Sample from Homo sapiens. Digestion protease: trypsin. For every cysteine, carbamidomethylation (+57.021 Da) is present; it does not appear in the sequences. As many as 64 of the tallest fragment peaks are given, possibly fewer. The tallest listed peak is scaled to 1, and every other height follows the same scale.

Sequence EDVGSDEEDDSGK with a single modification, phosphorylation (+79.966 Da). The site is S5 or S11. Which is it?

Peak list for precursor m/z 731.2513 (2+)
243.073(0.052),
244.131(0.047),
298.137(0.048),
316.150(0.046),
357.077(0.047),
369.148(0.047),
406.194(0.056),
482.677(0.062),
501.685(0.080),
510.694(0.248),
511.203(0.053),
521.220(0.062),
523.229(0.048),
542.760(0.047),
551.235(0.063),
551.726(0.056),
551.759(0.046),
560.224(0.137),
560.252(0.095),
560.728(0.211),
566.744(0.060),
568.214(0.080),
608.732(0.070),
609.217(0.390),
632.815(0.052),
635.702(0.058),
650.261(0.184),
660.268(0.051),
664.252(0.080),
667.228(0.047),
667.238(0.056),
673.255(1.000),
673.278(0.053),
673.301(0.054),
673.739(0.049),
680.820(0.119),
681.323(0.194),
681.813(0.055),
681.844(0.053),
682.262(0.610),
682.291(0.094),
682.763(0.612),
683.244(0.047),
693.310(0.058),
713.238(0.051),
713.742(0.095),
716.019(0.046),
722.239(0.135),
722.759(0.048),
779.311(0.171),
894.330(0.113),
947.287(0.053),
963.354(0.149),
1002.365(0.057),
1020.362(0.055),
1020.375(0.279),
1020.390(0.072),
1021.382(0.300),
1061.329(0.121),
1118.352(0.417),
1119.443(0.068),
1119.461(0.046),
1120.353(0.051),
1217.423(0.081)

There is a fit between y6 at 650.261, y7 at 779.311 and y8 at 894.330 and S5, and none between y6 at 650.261, y7 at 779.311 and y8 at 894.330 and S11. The modification is placed on S5, which gives EDVGS[Phospho]DEEDDSGK.

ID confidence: secure, 99%
Identified fragments:
316.150 a3
406.194 y4
510.694 y10-H3PO4^2
521.220 y5
560.224 y11-H3PO4^2
609.217 y11^2
650.261 y6
682.262 p-H3PO4^2
682.763 p-H3PO4^2+i
722.239 p-H2O^2
779.311 y7
894.330 y8
963.354 y9-H3PO4
1020.375 y10-H3PO4
1021.382 y10-H3PO4+i
1061.329 y9
1118.352 y10
1119.443 y11-H3PO4
1217.423 y11